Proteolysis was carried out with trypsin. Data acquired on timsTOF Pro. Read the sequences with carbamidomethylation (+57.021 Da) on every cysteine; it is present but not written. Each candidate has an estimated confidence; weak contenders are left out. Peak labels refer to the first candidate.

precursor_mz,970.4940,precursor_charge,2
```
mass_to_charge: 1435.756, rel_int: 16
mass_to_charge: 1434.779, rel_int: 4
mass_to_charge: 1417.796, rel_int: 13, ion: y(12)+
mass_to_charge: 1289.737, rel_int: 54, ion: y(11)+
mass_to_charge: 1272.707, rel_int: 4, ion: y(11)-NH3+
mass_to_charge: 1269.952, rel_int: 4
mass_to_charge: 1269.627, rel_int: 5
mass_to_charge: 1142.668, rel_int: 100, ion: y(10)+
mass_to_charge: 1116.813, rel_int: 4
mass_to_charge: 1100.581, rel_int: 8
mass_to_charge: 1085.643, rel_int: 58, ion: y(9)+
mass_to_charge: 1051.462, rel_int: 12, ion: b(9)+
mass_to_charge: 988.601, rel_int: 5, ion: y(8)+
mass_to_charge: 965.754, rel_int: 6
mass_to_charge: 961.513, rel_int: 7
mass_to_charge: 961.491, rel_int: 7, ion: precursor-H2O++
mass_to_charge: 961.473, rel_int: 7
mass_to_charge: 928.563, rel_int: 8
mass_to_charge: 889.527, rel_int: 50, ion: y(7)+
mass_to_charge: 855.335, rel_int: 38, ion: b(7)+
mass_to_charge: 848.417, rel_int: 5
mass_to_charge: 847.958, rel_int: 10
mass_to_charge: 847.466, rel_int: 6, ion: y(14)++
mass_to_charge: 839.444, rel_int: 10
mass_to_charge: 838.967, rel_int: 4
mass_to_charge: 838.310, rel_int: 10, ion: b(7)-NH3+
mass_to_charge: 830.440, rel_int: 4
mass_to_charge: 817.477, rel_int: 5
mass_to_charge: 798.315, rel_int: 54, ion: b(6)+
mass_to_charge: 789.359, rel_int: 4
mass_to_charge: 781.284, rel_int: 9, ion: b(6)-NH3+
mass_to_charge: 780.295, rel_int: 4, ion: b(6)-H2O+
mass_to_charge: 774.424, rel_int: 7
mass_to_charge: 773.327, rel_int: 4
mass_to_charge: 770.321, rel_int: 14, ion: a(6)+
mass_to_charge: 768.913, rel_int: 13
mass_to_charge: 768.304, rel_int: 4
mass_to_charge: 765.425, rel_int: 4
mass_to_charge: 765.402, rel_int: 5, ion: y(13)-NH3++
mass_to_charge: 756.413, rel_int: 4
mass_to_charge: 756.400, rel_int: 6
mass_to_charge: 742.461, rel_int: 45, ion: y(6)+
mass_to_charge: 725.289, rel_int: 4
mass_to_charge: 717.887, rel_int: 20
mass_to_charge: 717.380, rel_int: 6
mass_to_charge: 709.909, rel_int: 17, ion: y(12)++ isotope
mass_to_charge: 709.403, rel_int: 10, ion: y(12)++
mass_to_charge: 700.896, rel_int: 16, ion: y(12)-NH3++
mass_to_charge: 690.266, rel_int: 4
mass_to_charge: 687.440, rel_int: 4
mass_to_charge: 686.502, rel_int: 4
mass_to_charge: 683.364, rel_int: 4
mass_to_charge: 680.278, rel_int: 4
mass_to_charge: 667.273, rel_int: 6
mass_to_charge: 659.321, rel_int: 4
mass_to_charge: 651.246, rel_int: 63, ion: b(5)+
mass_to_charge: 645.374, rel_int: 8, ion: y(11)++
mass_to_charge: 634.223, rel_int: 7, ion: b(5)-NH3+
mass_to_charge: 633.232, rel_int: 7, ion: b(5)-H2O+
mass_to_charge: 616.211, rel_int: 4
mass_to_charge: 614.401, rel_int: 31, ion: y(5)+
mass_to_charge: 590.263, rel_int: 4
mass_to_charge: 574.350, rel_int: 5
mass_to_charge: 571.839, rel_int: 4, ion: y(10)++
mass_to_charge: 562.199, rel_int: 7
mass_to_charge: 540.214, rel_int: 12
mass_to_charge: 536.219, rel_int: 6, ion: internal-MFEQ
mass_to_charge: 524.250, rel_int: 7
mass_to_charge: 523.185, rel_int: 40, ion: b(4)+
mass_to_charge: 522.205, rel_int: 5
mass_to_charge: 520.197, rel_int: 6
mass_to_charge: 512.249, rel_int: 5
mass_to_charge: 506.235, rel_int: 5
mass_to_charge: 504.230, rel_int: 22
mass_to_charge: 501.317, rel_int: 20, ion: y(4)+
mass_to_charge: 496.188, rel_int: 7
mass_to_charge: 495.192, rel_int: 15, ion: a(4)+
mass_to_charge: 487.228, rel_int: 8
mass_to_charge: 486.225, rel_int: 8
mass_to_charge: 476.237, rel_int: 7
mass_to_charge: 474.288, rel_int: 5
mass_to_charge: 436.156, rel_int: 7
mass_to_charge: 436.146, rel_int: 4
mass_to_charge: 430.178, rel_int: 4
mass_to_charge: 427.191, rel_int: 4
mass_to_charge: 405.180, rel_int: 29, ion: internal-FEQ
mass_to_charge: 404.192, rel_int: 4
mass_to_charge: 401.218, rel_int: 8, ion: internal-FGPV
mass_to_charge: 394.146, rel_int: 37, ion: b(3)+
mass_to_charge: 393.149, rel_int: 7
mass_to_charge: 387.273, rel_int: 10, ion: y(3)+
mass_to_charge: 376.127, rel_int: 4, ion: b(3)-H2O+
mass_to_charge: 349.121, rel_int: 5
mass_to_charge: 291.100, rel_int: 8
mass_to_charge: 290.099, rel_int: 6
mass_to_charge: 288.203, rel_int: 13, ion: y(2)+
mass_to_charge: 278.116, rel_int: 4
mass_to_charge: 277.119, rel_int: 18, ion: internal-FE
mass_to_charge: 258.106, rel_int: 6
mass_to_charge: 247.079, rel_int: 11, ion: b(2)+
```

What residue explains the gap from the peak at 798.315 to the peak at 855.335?
A gap of 57.020 fits glycine (G), residue mass 57.021.

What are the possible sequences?
DMFEQFGPVFQLNVLR (confident)

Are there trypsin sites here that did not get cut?
There are none.